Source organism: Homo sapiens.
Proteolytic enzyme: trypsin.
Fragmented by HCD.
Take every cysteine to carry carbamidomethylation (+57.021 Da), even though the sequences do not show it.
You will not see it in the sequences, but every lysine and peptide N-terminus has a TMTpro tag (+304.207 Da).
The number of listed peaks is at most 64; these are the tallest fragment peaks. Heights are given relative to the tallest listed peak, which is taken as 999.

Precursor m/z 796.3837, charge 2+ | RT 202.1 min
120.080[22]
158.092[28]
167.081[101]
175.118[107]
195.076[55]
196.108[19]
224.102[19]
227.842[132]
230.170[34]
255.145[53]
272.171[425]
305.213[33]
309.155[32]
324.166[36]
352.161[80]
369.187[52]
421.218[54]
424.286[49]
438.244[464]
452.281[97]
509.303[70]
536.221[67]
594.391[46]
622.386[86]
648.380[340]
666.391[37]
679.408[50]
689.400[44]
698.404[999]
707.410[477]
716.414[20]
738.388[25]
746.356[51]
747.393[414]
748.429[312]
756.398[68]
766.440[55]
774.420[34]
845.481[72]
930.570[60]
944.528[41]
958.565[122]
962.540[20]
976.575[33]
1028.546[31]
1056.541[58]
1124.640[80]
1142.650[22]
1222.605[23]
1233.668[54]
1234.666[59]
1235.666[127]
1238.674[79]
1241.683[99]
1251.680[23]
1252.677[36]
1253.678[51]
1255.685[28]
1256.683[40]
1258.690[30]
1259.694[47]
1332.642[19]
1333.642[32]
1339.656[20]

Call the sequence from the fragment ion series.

In neutral form, the 2+ precursor at m/z 796.3837 has a mass of 1590.753 Da.

Starting from water plus a proton (19.018), the y series reads from the C-terminus:
y1 175.118: +156.100 = R
y2 272.171: +97.053 = P
y? 536.221: +264.050 = a stretch of undetermined residues
y? 746.356: +210.135 = a gap that fits L/I + P (order open)
The last y ion falls 845.40 short of MH+, which corresponds to a stretch of undetermined residues

Stepping through the b ions from the N-terminus, beginning from a proton (1.007):
b1 452.281: +451.274 = F with the terminal +304.21
b2 509.303: +57.022 = G
b3 622.386: +113.083 = L/I
b4 679.408: +57.022 = G
b? 1056.541: +377.133 = a stretch of undetermined residues

Given the precursor mass, the b ion at 679.408 and the y ion at 746.356 break bonds that are 167.00 apart: S(+79.97)

Reading, N- to C-terminus: FGLGS(+79.97)(210.135 Da)(264.050 Da)PR (unresolved stretches are given as masses). Any L could be I.

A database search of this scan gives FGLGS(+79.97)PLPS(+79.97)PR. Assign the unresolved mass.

210.135 Da is PL, whose residues add up to 210.137.
264.050 Da is PS(+79.97), whose residues add up to 264.051.
The whole peptide comes to 1590.753 Da, against 1590.753 measured.

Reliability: 0.99
Ions assigned:
y1: 175.118
y2: 272.171
y4: 536.221
y6: 746.356
b1: 452.281
b2: 509.303
b3: 622.386
b4: 679.408
b7: 1056.541
y1-NH3: 158.092
y2-NH3: 255.145
y4-H3PO4: 438.244
y6-H3PO4: 648.380
b5-H3PO4: 748.429
b6-H3PO4: 845.481
b7-H3PO4: 958.565
b9-H3PO4: 1222.605
a1: 424.286
a3: 594.391
a7: 1028.546
precursor-H3PO4++: 747.393
imm(F): 120.080
whole tag: 305.213